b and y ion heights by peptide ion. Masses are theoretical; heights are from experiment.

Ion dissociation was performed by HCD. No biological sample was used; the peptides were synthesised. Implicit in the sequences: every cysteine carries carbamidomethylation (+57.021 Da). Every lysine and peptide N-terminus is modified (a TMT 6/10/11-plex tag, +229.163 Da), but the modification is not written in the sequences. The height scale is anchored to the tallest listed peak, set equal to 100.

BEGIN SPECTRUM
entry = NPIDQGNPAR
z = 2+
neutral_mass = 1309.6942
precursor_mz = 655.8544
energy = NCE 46
175.12; 83 <y1>
246.16; 3 <y2>
343.21; 40 <y3>
344.21; 100 <b1>
441.27; 20 <b2>
457.25; 5 <y4>
514.27; 13 <y5>
554.35; 16 <b3>
642.33; 57 <y6>
669.38; 40 <b4>
757.36; 12 <y7>
797.44; 9 <b5>
854.46; 8 <b6>
870.44; 5 <y8>
967.50; 22 <y9>
968.50; 17 <b7>
1136.59; 2 <b9>
END SPECTRUM

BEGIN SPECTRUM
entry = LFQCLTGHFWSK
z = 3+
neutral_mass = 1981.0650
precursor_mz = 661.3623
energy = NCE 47
343.25; 71 <b1>
376.28; 68 <y1>
463.31; 100 <y2>
490.32; 74 <b2>
618.38; 86 <b3>
649.39; 65 <y3>
778.41; 70 <b4>
796.46; 34 <y4>
891.50; 22 <b5>
933.51; 3 <y5>
992.54; 15 <b6>
1049.57; 20 <b7>
END SPECTRUM

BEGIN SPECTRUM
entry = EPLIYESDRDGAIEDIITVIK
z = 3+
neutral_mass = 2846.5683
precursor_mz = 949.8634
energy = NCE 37
359.21; 100 <b1>
376.28; 81 <y1>
456.27; 11 <b2>
489.36; 49 <y2>
569.35; 26 <b3>
588.43; 19 <y3>
666.85; 4 <b9++>
682.43; 32 <b4>
689.48; 37 <y4>
724.37; 7 <b10++>
788.40; 11 <b12++>
802.56; 14 <y5>
836.50; 13 <y13++>
844.94; 4 <b13++>
845.50; 13 <b5>
909.46; 6 <b14++>
915.64; 17 <y6>
937.53; 6 <y15++>
966.97; 41 <b15++>
974.54; 14 <b6>
1023.52; 7 <b16++>
1030.67; 5 <y7>
1061.57; 3 <b7>
1080.06; 4 <b17++>
1083.58; 4 <y17++>
1130.58; 5 <b18++>
1159.71; 5 <y8>
1176.60; 8 <b8>
1180.12; 2 <b19++>
1236.66; 4 <b20++>
1245.19; 12 <y20++>
1272.80; 2 <y9>
1400.86; 3 <y11>
1515.88; 4 <y12>
1932.94; 2 <b15>
END SPECTRUM

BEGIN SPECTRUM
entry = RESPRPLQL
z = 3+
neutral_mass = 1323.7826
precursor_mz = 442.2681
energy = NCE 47
132.10; 26 <y1>
193.64; 23 <b1++>
258.16; 13 <b2++>
260.16; 5 <y2>
301.68; 38 <b3++>
350.20; 7 <b4++>
362.23; 4 <y6++>
386.27; 7 <b1>
405.75; 100 <y7++>
428.25; 4 <b5++>
470.30; 11 <y4>
476.78; 4 <b6++>
515.31; 4 <b2>
533.32; 6 <b7++>
602.35; 4 <b3>
699.40; 14 <b4>
723.45; 4 <y6>
810.48; 7 <y7>
END SPECTRUM

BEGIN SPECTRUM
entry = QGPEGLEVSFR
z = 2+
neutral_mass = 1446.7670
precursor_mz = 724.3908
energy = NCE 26
175.12; 40 <y1>
322.19; 8 <y2>
358.23; 84 <b1>
409.22; 9 <y3>
415.25; 30 <b2>
508.29; 55 <y4>
637.33; 5 <y5>
641.35; 48 <b4>
698.37; 14 <b5>
807.44; 48 <y7>
811.45; 19 <b6>
940.49; 78 <b7>
1033.53; 33 <y9>
1039.56; 29 <b8>
1090.55; 100 <y10>
1126.59; 18 <b9>
1273.66; 21 <b10>
END SPECTRUM

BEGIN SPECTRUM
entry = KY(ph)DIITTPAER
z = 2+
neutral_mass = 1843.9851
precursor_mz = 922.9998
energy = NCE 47
175.12; 100 <y1>
304.16; 9 <y2>
375.20; 5 <y3>
472.25; 64 <y4>
573.30; 15 <y5>
586.33; 6 <b5++>
587.43; 21 <b1>
674.35; 15 <y6>
830.46; 3 <b2>
900.51; 29 <y8>
945.48; 35 <b3>
1015.54; 6 <y9>
1058.57; 6 <b4>
1171.65; 2 <b5>
END SPECTRUM

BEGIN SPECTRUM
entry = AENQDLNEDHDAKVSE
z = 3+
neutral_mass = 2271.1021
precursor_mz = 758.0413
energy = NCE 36
301.21; 14 <b1>
430.25; 16 <b2>
507.77; 30 <y7++>
544.29; 14 <b3>
565.29; 7 <y8++>
629.81; 2 <y9++>
672.35; 18 <b4>
686.83; 9 <y10++>
691.42; 18 <y4>
698.32; 11 <b10++>
743.37; 11 <y11++>
755.83; 30 <b11++>
762.46; 45 <y5>
787.38; 100 <b5>
791.35; 14 <b12++>
800.89; 5 <y12++>
877.48; 57 <y6>
900.46; 25 <b6>
986.46; 5 <y15++>
1014.51; 39 <b7>
1129.57; 14 <y8>
1143.55; 18 <b8>
1258.57; 45 <b9>
1372.65; 5 <y10>
END SPECTRUM

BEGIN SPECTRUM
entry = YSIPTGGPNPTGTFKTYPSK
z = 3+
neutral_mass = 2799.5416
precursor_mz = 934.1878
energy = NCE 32
376.28; 19 <y1>
393.23; 29 <b1>
463.31; 3 <y2>
480.27; 63 <b2>
560.36; 56 <y3>
591.37; 10 <y6++>
593.35; 100 <b3>
664.90; 9 <y7++>
715.43; 5 <y8++>
723.42; 21 <y4>
743.94; 14 <y9++>
791.45; 8 <b5>
824.47; 21 <y5>
842.99; 40 <y11++>
848.47; 9 <b6>
905.49; 17 <b7>
948.54; 13 <y13++>
977.05; 7 <y14++>
989.05; 16 <b15++>
1005.56; 10 <y15++>
1039.57; 7 <b16++>
1056.08; 9 <y16++>
1104.61; 87 <y17++>
1116.59; 13 <b9>
1121.10; 12 <b17++>
1161.15; 5 <y18++>
1181.73; 5 <y6>
1204.66; 5 <y19++>
1328.80; 4 <y7>
END SPECTRUM

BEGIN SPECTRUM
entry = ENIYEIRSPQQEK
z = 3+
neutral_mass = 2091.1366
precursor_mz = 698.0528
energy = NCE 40
253.16; 14 <y2++>
359.21; 41 <b1>
376.28; 63 <y1>
429.75; 10 <y5++>
473.26; 60 <b2>
505.32; 41 <y2>
551.31; 6 <y7++>
574.32; 28 <b7++>
586.34; 76 <b3>
607.86; 74 <y8++>
617.84; 4 <b8++>
633.38; 39 <y3>
672.38; 6 <y9++>
730.39; 6 <b10++>
749.40; 52 <b4>
753.91; 13 <y10++>
761.44; 15 <y4>
794.42; 8 <b11++>
810.45; 7 <y11++>
858.49; 59 <y5>
858.94; 13 <b12++>
867.47; 24 <y12++>
878.45; 100 <b5>
945.52; 39 <y6>
991.53; 19 <b6>
1101.62; 3 <y7>
1147.63; 4 <b7>
1214.71; 3 <y8>
1343.75; 3 <y9>
1506.81; 4 <y10>
END SPECTRUM

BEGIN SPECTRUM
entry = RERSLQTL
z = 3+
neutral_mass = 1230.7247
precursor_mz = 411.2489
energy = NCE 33
132.10; 54 <y1>
193.64; 5 <b1++>
233.15; 37 <y2>
258.16; 3 <b2++>
336.21; 4 <b3++>
359.22; 8 <y6++>
379.73; 8 <b4++>
436.27; 74 <b5++>
500.30; 100 <b6++>
515.31; 9 <b2>
550.82; 21 <b7++>
717.43; 3 <y6>
END SPECTRUM

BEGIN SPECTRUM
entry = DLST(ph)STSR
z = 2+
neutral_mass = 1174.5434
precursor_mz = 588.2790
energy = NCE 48
175.12; 60 <y1>
262.15; 11 <y2>
345.20; 100 <b1>
363.20; 5 <y3>
450.23; 12 <y4>
458.28; 38 <b2>
545.31; 10 <b3>
END SPECTRUM